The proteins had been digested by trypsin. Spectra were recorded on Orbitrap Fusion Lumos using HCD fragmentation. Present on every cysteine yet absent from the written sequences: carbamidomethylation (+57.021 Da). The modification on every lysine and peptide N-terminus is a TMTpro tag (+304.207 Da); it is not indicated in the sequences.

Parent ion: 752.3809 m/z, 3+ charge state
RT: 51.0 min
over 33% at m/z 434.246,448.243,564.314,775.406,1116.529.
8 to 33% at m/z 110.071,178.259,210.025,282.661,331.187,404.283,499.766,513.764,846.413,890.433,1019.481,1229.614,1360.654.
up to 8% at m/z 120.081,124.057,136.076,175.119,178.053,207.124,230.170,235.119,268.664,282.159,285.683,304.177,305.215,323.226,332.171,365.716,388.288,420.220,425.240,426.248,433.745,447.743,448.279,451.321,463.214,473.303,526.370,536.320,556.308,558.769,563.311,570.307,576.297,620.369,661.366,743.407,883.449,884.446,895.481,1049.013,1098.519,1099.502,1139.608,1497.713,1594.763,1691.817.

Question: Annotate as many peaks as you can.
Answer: 175.119 (y1 +R), 420.220 (y4 +SSA), 775.406 (y8), 890.433 (y9 +D), 1019.481 (y10 +E), 1116.529 (y11 +P), 558.769 (y11(2+)), 1229.614 (y12 +L), 1360.654 (y13 +M), 1497.713 (y14 +H), 1594.763 (y15 +P), 1691.817 (y16 +P), 846.413 (y16(2+)), 404.283 (b1 +V), 564.314 (b2 +C), 661.366 (b3 +P), 895.481 (b5 +PH), 448.243 (b5(2+)), 513.764 (b6(2+) +M), 1139.608 (b7 +L), 570.307 (b7(2+)), 1098.519 (y11-H2O), 1099.502 (y11-NH3), 536.320 (a2), 207.124 (internal PH-CO), 235.119 (internal PH), 332.171 (internal PPH), 463.214 (internal PPHM), 576.297 (internal PPHML), 110.071 (Imm-H), 305.215 (whole tag)

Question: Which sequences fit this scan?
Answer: VCPPHMLPEDGANLSSAR (prob. 99%)

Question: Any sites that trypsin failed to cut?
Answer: No missed sites.